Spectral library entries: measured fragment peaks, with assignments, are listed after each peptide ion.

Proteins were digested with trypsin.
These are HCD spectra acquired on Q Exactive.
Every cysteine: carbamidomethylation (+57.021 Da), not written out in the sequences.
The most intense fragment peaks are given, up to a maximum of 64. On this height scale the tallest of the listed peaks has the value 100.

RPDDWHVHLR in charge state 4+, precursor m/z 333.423
<96.773, 3>; <102.055, 2>; <110.071, 16> = Imm-H; <112.087, 7> = Imm-R-NH3;
<113.586, 6>; <120.080, 100>; <129.102, 9>; <130.065, 4>;
<130.086, 5>; <131.081, 2>; <132.080, 5>; <136.075, 5>;
<147.112, 14>; <158.092, 3> = y1-NH3; <159.075, 7>; <159.091, 12> = Imm-W;
<159.111, 2>; <170.059, 4>; <173.127, 4>; <175.086, 6>;
<175.118, 26> = y1; <178.085, 3>; <183.112, 7>; <187.070, 7>;
<189.102, 2>; <191.116, 4>; <201.122, 3>; <207.112, 3>;
<209.138, 5>; <213.134, 3> = y3++; <217.096, 11>; <231.093, 2>;
<235.106, 56>; <237.133, 4> = b2-NH3; <253.176, 3>; <254.159, 4> = b2;
<263.101, 75>; <275.651, 4>; <277.484, 10>; <288.201, 13> = y2;
<290.144, 9>; <294.803, 4>; <306.160, 3>; <315.647, 3>;
<316.166, 2>; <320.169, 3>; <328.688, 5>; <331.196, 12> = y5++;
<349.162, 2>; <359.238, 5>; <369.186, 4> = b3; <394.234, 4>;
<403.228, 34>; <424.237, 2> = y6++; <425.259, 10> = y3; <433.255, 2>;
<434.257, 5>; <484.213, 9> = b4; <506.305, 5>; <519.253, 9>;
<524.327, 8> = y4; <545.337, 2>; <550.293, 3>; <661.385, 2> = y5
Posterior probability: 99%

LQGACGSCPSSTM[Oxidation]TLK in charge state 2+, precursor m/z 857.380
<130.085, 5> = y1-NH3; <131.117, 24>; <133.042, 9> = Imm-C(cam); <147.112, 9> = y1;
<186.086, 6> = int. QG; <208.096, 4>; <214.154, 4> = a2; <225.122, 18> = b2-NH3;
<242.149, 59> = b2; <257.123, 9> = int. QGA; <260.195, 6> = y2; <285.118, 4>;
<289.095, 11> = int. GAC; <299.170, 35> = b3; <342.212, 13> = a4; <353.181, 6> = b4-NH3;
<361.243, 9> = y3; <370.206, 21> = b4; <387.233, 6>; <402.180, 5>;
<502.240, 3> = a5; <508.278, 8> = y4; <530.237, 7> = b5; <575.168, 5>;
<587.257, 4> = b6; <593.173, 5>; <609.327, 10> = y5; <640.783, 4> = y12-CH4SO++;
<656.277, 4> = b7-H2O; <672.780, 19> = y12++; <691.318, 4>; <696.353, 12> = y6;
<727.801, 5> = y14-H2O++; <736.807, 14> = y14++; <783.387, 5> = y7; <791.833, 8> = y15-H2O++;
<800.836, 12> = y15++; <807.857, 4>; <816.309, 5> = b8-H2O; <816.439, 19> = y8-CH4SO;
<825.381, 13> = parent-CH4SO++; <834.314, 11> = b8; <839.387, 5>; <839.860, 15>;
<845.378, 6>; <848.373, 5> = parent-H2O++; <848.870, 11> = parent-NH3++; <880.439, 100> = y8;
<949.466, 6>; <976.474, 9> = y9-CH4SO; <1040.469, 35> = y9; <1063.508, 6> = y10-CH4SO;
<1120.522, 16> = y11-CH4SO; <1127.504, 17> = y10; <1184.521, 54> = y11; <1280.544, 16>;
<1281.563, 6>; <1326.523, 5>; <1344.552, 51> = y12; <1351.596, 5> = y13-CH4SO;
<1408.615, 22> = y14-CH4SO; <1415.588, 11> = y13; <1454.591, 4>; <1472.609, 72> = y14
Posterior probability: 99%